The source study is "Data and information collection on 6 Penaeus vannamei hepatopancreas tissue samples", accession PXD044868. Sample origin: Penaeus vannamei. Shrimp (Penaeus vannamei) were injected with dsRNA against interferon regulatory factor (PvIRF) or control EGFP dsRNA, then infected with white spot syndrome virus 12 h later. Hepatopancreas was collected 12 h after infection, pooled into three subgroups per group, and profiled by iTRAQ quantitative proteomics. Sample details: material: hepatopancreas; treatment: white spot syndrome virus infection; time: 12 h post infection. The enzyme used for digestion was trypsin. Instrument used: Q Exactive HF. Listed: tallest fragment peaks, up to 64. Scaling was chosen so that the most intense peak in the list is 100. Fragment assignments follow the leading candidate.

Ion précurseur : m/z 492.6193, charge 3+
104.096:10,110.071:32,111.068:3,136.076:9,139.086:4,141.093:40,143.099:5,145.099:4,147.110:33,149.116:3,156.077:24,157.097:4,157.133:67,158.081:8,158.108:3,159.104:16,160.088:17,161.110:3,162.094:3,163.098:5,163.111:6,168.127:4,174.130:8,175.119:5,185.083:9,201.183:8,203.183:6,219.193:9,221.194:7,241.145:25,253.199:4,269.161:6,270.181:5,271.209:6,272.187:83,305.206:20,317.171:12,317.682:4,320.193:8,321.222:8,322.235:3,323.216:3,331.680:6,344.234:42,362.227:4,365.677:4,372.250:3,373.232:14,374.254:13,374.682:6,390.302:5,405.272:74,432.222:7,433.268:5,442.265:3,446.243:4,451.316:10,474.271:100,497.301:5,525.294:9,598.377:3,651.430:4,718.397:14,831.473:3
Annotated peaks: {"451.316": "y1 +K(itraq8)", "651.430": "y3 +SL", "525.294": "b2 +(itraq8)-GY", "331.680": "b3 2+ +H", "497.301": "a2", "110.071": "imm(H)", "136.076": "imm(Y)"}
Potential peptides:
  (itraq8)-GYHYSLK(itraq8) | 90%
Matched intensity: 9%; Cleavages seen: 4 of 6; Precursor neutral mass: 1474.836 Da; Residues whose order the peaks leave open: G1-Y2, S5-L6